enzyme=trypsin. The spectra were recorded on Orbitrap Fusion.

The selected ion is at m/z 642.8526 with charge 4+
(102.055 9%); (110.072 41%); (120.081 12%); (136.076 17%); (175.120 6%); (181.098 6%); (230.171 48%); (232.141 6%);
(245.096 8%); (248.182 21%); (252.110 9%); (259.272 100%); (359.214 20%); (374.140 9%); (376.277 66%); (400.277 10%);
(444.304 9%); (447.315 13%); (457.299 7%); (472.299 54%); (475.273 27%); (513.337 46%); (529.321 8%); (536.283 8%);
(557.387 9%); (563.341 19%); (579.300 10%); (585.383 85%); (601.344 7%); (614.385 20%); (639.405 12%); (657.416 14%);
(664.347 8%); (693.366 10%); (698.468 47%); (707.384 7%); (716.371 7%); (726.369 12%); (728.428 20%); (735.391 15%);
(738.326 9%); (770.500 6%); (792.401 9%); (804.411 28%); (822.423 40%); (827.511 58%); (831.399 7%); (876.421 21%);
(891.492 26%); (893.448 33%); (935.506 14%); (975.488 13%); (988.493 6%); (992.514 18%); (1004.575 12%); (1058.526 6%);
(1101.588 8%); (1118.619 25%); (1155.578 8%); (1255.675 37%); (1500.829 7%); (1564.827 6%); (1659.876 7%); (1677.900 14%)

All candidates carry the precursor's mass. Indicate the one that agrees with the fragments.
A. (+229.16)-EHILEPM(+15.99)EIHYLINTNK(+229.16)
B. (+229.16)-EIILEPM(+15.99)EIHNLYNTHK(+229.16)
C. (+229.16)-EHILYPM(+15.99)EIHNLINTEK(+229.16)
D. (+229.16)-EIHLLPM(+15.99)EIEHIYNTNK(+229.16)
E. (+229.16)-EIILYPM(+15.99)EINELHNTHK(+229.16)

Result: B, (+229.16)-EIILEPM(+15.99)EIHNLYNTHK(+229.16). Matching b and y ions: 2 for A, 16 for B, 3 for C, 4 for D and 9 for E.

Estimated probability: 0.99
Annotation: 102.055 [Imm-E], 110.072 [Imm-H], 136.076 [Imm-Y], 230.171 [tag ion], 245.096 [int PM(+15.99)], 252.110 [int HN], 359.214 [b(1)], 374.140 [int EPM(+15.99)], 376.277 [y(1)], 444.304 [a(2)], 472.299 [b(2)], 513.337 [y(2)], 557.387 [a(3)], 585.383 [b(3)], 614.385 [y(3)], 698.468 [b(4)], 728.428 [y(4)], 738.326 [int PM(+15.99)EIHN], 827.511 [b(5)], 891.492 [y(5)], 992.514 [y(14)(2+)], 1004.575 [y(6)], 1101.588 [y(7)-NH3], 1118.619 [y(7)], 1255.675 [y(8)], 1500.829 [b(11)-CH4SO], 1564.827 [b(11)], 1677.900 [b(12)]
Apparently also in the isolation window: (+229.16)-INVTIPAGVDDGQQLR, 3+, precursor 642.36. Ions: 175.120 [y(1)], 457.299 [b(2)], 601.344 [y(5)], 657.416 [b(4)], 716.371 [y(6)], 770.500 [b(5)], 831.399 [y(7)], 1058.526 [y(10)], 1155.578 [y(11)]